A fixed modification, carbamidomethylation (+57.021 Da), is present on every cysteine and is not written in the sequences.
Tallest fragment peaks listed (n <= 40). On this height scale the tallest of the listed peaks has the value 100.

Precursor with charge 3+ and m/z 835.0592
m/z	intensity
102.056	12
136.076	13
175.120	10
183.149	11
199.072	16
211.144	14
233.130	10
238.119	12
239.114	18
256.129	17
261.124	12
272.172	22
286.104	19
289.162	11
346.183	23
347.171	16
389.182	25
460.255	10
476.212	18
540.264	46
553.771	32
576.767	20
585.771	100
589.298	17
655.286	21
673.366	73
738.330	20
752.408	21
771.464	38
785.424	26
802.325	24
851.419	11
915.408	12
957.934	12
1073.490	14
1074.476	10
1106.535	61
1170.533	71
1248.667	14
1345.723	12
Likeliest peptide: IPYQSPVSSSESAPGTIM(ox)N(deam)GHGGGR
Posterior probability: 99%
Molecular formula: C104H163N31O39S; Precursor error: +4.5 ppm; Bonds covered: 12 of 24; Neutral mass: 2502.156 Da
Peak labels: y12(2+) 585.771 | y12 1170.533 | y12-CH4SO 1106.535 | y6 540.264 | y12-CH4SO(2+) 553.771 | b7 785.424 | int. PYQ 389.182 | y8 802.325 | y4 346.183 | y7 655.286 | y12-H2O(2+) 576.767 | y8-CH4SO 738.330 | int. PYQS 476.212 | b5 589.298 | int. SAP 256.129 | b2 211.144 | y11 1073.490 | imm Y 136.076 | imm E 102.056 | y9 915.408 | int. SAP-H2O 238.119 | int. PY 261.124 | y20(2+) 957.934 | a2 183.149 | y3 289.162 | int. PY-CO 233.130 | y1 175.120

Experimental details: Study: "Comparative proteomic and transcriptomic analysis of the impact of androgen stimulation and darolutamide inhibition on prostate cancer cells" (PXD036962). The analysed material came from Homo sapiens. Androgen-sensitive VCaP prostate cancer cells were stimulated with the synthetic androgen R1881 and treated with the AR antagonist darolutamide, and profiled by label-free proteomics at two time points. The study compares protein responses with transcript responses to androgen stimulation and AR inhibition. Sample details: strain: VCaP; material: prostate cancer cell line. Protein digestion was performed with trypsin. Acquisition details: instrument Q Exactive Plus, fragmentation HCD.